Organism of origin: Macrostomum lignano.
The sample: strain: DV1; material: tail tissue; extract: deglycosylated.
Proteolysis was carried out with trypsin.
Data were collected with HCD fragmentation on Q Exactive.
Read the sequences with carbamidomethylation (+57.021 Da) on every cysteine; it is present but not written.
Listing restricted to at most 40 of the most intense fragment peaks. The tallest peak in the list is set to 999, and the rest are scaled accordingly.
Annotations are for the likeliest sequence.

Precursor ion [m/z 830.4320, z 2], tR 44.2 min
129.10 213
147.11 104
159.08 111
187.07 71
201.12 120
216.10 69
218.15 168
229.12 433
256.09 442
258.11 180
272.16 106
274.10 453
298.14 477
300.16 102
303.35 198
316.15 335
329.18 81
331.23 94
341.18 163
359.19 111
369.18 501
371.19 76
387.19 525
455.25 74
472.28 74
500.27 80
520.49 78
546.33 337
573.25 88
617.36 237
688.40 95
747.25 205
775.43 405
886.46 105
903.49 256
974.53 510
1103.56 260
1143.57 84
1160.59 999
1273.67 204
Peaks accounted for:
129.10  y1-H2O
147.11  y1
159.08  int(SA)
187.07  int(GE)
201.12  a2
216.10  int(QS)
218.15  y2
229.12  b2
256.09  int(DSA-H2O)
258.11  int(GEA)
272.16  int(SAL)
274.10  int(DSA)
298.14  b3-H2O
300.16  int(LGE)
316.15  b3
329.18  int(SQL)
331.23  y3
359.19  a4
369.18  b4-H2O
371.19  int(ALGE)
387.19  b4
472.28  a5
500.27  b5
546.33  y5
617.36  y6
688.40  y7
775.43  y8
886.46  y9-NH3
903.49  y9
974.53  y10
1103.56  y11
1143.57  y12-NH3
1160.59  y12
1273.67  y13
Putative peptide: IDSALGEAQSAASQLAK
Reliability: 99%
PTMs: none; Chemical formula: C69H118N20O27; Calculated mass: 1658.8475 Da; Explained intensity: 91%; Backbone bonds with an ion: 14 of 16; Neutral mass: 1658.849 Da; Residues whose order the peaks leave open: I1-D2, S13-Q14